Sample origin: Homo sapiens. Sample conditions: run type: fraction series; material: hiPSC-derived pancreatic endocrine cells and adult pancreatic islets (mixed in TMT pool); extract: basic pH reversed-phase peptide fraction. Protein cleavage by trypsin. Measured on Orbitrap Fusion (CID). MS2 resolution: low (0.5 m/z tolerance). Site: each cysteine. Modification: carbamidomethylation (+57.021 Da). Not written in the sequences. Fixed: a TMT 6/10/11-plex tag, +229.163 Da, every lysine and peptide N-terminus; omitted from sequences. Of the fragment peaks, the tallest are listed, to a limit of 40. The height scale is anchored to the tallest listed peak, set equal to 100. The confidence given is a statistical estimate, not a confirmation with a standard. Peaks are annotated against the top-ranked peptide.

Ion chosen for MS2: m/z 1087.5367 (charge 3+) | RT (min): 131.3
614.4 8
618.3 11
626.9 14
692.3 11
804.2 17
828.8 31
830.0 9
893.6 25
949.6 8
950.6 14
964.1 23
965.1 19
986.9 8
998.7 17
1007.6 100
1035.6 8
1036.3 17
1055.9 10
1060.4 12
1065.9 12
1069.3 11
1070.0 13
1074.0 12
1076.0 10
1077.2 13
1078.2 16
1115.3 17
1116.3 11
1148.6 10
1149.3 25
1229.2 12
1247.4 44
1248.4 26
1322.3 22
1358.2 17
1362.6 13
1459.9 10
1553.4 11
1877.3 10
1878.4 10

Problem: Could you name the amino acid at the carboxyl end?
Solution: That is lysine (K).

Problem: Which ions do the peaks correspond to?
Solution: b17^2+ = 1007.6; y10 = 1247.4; b14^2+ = 828.8; y10 iso1 = 1248.4; b20^2+ = 1149.3; b15^2+ = 893.6; y7 = 964.1; b23^2+ = 1322.3; b18^2+ = 1036.3; b9 = 1115.3; b17-NH3^2+ or b17-H2O^2+ = 998.7; y6 = 804.2; b10^2+ = 626.9; y11 = 1362.6; y8 = 1077.2; b11^2+ = 692.3; b9 iso1 = 1116.3; y4 = 618.3; y26^2+ = 1459.9; b16^2+ or y25^3+ = 949.6; b4 = 614.4

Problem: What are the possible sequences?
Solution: LAAETSQGQHMGTDELDGLLCGEANGK
Assignment confidence: very high, 99%

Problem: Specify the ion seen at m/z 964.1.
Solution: The annotation at m/z 964.1 is y7, which stands for the last 7 residues (CGEANGK), charge 1+.

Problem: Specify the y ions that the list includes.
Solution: y4, y6, y7, y8, y10, y11 and y26.

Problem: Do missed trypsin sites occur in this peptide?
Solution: Missed cleavages: none.